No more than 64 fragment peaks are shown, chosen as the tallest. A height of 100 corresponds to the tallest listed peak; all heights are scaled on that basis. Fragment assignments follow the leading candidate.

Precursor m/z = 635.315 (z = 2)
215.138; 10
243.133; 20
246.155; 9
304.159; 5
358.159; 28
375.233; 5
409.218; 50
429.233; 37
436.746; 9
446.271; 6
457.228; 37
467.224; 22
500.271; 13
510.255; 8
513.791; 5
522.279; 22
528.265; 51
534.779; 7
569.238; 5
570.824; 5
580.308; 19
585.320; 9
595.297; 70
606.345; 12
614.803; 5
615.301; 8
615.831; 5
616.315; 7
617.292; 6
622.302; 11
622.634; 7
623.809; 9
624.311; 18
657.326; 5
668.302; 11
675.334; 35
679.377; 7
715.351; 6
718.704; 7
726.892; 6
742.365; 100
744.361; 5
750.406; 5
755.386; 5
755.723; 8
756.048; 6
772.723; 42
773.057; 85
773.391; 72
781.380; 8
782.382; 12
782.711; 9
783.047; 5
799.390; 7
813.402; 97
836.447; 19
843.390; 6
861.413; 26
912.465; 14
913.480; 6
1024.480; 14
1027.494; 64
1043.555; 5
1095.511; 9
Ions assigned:
m/z 742.365: y5
m/z 813.402: y6
m/z 595.297: y4
m/z 1027.494: y8
m/z 528.265: b5
m/z 409.218: y3
m/z 457.228: b4
m/z 429.233: a4
m/z 675.334: b6
m/z 358.159: b3
m/z 861.413: b7
m/z 243.133: b2
m/z 912.465: y7
m/z 1024.480: b8
m/z 500.271: a5
m/z 215.138: a2
m/z 246.155: y2
m/z 1095.511: b9
m/z 510.255: b5-H2O
m/z 657.326: b6-H2O
Possible sequences:
1. LEDVAFWYAR	firm
Modified residues: none; Formula: C61H84N14O16; Calculated mass: 1268.6190 Da; Share of listed intensity explained: 56%; Backbone bonds with an ion: 8 of 9; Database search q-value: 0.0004; Precursor neutral mass: 1268.615 Da; Order not shown by the fragments: L1-E2

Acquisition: Proteins were proteolysed with trypsin. Fragmentation: CID; instrument: LTQ Orbitrap Velos.